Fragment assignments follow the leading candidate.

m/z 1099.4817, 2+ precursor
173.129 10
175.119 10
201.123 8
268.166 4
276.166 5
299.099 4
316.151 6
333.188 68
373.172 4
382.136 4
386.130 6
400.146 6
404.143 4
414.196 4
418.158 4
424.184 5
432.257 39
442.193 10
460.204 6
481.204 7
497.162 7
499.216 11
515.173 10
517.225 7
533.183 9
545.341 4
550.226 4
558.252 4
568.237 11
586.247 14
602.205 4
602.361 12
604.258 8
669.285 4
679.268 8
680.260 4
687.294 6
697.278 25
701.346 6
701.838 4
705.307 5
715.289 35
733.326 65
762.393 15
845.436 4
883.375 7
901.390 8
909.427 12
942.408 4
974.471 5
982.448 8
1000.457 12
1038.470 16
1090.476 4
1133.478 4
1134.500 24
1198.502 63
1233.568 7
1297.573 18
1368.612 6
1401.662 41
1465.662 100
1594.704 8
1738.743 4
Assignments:
175.12,y(1) +R
276.17,y(2) +T
333.19,y(3) +G
432.26,y(4) +V
545.34,y(5) +I
602.36,y(6) +G
762.39,y(7) +C(+57.02)
909.43,y(8) +M(+15.99)
1038.47,y(9) +E
1198.50,y(10) +C(+57.02)
1297.57,y(11) +V
1368.61,y(12) +A
1465.66,y(13) +P
1594.70,y(14) +E
1738.74,y(16) +GS
201.12,b(2) +SL
316.15,b(3) +D
373.17,b(4) +G
460.20,b(5) +S
517.23,b(6) +G
604.26,b(7) +S
901.39,b(10) +EPA
1000.46,b(11) +V
845.44,y(8)-CH4SO
974.47,y(9)-CH4SO
1134.50,y(10)-CH4SO
1233.57,y(11)-CH4SO
1401.66,y(13)-CH4SO
442.19,b(5)-H2O
499.22,b(6)-H2O
586.25,b(7)-H2O
715.29,b(8)-H2O
883.38,b(10)-H2O
982.45,b(11)-H2O
173.13,a(2)
1090.48,parent-H2O²⁺
268.17,int. PAV
Best match: SLDGSGSEPAVC(+57.02)EM(+15.99)C(+57.02)GIVGTR
Estimated confidence: 99%
Also possible: none close
Calculated mass: 2196.9450 Da | Precursor mass error: +1.8 ppm | Matched intensity: 73% | Bond coverage: 19 of 20 | Order taken from the database: S1-L2

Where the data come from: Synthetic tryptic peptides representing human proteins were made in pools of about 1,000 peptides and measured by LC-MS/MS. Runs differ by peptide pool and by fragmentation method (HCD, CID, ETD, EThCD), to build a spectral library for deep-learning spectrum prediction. Sample details: run type: standard; material: synthetic tryptic peptide pool. MS/MS on Orbitrap Fusion ETD, fragmentation by HCD. These are synthetic peptides, not a digest.